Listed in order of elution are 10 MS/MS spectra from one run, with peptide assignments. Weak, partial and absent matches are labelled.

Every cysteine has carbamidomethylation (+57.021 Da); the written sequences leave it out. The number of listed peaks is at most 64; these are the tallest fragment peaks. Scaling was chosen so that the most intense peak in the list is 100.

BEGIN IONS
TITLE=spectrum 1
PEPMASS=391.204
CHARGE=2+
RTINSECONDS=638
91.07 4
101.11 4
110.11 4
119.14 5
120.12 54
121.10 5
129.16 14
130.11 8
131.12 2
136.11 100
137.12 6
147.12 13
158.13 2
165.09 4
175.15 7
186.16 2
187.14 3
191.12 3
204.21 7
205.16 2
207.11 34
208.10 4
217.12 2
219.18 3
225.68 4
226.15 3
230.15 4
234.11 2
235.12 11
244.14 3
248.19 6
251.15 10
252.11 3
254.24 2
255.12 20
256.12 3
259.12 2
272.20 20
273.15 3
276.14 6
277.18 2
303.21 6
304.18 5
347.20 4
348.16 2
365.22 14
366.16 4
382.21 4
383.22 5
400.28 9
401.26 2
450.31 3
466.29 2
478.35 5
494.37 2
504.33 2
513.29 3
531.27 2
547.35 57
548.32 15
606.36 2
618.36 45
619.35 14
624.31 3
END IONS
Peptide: none found

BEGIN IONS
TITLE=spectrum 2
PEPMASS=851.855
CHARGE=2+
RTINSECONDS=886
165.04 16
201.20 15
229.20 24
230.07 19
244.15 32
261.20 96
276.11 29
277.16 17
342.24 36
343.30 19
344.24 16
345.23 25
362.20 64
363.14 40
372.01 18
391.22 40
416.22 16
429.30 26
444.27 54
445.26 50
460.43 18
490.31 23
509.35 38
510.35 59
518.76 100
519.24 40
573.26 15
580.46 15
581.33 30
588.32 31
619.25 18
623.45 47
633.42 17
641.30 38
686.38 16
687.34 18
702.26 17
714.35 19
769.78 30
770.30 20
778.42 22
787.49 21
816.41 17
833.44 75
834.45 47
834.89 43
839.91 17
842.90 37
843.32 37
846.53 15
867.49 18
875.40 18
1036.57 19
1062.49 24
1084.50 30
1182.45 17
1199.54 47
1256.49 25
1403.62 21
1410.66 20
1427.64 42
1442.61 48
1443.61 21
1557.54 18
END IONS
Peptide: unknown

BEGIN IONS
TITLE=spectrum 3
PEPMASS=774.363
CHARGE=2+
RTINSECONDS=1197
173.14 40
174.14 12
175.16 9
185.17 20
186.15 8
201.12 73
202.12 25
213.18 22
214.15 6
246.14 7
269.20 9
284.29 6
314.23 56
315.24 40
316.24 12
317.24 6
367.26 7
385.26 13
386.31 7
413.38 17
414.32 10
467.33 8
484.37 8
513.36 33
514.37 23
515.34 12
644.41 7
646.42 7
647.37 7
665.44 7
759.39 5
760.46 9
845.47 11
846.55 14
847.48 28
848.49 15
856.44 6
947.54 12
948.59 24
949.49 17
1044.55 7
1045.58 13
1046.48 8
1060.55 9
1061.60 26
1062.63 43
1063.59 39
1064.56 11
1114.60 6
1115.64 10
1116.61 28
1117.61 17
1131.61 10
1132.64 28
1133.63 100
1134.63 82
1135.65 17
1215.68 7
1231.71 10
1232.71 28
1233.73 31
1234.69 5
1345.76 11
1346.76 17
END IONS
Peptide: [Acetyl]-MISGSFIDEFGFR [long shot, 30%]; alternatively anything else [likely, 70%]
Peaks accounted for: b4-H2O (413.38), b7-H2O (760.46), b2-H2O (269.20), b6-H2O (647.37), b6 (665.44)

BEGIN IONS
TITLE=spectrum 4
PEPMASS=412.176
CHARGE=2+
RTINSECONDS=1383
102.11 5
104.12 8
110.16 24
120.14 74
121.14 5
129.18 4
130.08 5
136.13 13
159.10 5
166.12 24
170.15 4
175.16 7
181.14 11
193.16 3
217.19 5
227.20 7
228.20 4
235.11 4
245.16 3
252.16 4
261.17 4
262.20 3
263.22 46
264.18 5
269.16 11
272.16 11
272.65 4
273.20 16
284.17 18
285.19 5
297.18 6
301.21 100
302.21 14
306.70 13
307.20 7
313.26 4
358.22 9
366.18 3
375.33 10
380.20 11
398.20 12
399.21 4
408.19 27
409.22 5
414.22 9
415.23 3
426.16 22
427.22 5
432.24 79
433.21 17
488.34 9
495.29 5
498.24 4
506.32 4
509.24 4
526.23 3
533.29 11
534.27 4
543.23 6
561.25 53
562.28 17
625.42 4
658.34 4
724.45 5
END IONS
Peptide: unidentified

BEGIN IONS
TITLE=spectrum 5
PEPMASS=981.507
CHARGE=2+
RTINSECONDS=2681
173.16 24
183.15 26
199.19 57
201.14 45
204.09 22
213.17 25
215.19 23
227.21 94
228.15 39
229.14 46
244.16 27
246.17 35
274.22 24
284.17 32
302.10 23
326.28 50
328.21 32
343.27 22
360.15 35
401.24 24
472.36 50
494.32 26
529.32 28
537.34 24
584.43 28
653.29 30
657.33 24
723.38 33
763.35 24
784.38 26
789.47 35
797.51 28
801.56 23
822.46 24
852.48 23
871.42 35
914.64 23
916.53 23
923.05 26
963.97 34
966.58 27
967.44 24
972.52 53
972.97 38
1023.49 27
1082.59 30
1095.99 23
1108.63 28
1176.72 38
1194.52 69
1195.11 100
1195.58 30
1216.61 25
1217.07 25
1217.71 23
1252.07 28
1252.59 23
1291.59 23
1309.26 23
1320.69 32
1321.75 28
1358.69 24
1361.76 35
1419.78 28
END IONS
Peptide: IMDLQGEFQVQEINIGK [toss-up, 45%]; alternatively anything else [toss-up, 55%]
Peaks accounted for: b2-H2O (227.21), p-H2O^2+ (972.52), y12 (1361.76), b3 (360.15), y11^2+ (653.29), b5-NH3 (584.43), y7-NH3 (784.38), y7 (801.56), y2 (204.09)

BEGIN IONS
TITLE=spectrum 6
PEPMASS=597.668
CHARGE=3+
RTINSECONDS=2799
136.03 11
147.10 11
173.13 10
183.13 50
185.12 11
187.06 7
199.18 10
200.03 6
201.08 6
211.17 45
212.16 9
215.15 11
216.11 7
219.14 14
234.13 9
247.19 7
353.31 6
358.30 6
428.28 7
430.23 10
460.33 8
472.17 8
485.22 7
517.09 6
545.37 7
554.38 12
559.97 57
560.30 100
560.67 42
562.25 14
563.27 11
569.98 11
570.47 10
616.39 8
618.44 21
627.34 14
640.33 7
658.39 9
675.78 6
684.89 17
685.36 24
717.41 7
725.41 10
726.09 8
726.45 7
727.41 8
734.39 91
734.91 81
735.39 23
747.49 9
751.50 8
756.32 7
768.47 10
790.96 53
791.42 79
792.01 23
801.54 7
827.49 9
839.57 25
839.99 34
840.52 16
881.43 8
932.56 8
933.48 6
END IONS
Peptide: unidentified

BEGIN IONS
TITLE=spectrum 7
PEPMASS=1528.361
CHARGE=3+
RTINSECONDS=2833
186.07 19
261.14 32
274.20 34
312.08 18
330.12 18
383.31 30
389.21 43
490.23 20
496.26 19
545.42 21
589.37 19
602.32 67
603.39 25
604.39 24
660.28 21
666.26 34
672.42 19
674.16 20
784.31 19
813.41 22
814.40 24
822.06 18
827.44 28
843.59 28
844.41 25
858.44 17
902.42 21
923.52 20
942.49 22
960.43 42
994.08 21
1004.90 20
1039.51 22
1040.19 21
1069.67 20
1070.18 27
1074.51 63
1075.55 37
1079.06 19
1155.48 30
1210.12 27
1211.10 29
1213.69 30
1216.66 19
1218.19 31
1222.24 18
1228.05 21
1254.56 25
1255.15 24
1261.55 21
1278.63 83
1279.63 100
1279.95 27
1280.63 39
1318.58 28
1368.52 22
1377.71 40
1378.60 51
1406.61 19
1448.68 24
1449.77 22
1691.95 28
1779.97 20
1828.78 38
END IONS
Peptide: no confident match

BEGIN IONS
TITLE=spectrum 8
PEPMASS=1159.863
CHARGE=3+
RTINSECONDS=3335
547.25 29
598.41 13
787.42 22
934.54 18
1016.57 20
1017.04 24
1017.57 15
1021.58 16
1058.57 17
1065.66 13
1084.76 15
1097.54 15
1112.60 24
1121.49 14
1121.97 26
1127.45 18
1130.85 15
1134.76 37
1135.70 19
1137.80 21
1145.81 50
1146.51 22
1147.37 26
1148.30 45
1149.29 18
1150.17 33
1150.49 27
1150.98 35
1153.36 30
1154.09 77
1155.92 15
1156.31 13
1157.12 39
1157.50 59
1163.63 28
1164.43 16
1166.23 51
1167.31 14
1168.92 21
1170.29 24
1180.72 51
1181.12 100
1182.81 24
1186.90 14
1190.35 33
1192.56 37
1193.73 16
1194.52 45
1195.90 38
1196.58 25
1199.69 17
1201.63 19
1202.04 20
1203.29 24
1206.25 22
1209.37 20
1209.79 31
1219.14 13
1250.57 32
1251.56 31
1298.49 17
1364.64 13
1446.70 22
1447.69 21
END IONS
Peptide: no reliable match

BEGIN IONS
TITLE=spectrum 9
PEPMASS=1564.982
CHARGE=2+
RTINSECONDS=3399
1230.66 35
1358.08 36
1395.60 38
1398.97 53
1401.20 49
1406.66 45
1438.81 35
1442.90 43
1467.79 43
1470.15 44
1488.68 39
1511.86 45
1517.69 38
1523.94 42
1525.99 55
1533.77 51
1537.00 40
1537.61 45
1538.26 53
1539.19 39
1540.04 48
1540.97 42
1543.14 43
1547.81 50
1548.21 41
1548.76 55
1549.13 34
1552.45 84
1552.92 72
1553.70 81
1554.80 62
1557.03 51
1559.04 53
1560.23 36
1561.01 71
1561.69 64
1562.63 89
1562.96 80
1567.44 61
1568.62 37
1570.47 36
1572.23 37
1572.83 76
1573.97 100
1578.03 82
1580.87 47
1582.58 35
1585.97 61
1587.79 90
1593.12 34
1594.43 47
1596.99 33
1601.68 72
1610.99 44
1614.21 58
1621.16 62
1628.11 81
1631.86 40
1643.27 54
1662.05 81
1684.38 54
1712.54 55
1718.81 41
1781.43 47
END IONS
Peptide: not identified

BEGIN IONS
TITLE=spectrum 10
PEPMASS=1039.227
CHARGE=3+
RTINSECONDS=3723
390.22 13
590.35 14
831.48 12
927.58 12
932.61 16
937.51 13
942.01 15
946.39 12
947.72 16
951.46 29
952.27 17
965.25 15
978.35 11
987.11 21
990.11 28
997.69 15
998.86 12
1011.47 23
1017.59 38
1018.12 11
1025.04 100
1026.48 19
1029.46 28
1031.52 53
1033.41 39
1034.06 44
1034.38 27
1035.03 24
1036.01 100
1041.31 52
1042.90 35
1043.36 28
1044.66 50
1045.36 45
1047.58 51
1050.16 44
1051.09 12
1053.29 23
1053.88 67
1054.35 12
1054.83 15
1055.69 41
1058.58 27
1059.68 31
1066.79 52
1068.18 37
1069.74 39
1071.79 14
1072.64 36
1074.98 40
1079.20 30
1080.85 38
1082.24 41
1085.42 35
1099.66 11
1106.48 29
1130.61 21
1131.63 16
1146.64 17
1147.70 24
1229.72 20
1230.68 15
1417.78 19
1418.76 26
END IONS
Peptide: DLYAGTPVSLIVTSPNGSIVAIDQITVGADK as its M+1 isotope [very likely, 90%]
Peaks accounted for: b10 (1017.59), b22^2+ (1085.42), y10 (1059.68), y22^2+ (1106.48), y11 or b11 (1130.61), y12 or b12 (1229.72), b14 (1417.78), y6 (590.35), y4 (390.22), y8 (831.48), y9 (946.39)

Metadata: Taxonomy: Nitrosopumilus maritimus SCM1. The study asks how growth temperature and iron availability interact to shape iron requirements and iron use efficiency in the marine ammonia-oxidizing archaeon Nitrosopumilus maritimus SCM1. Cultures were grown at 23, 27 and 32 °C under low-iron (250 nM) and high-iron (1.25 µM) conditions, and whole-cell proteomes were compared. Digestion was done with trypsin. Spectra were acquired on Orbitrap Fusion. Fragment m/z values are accurate only to about 0.5.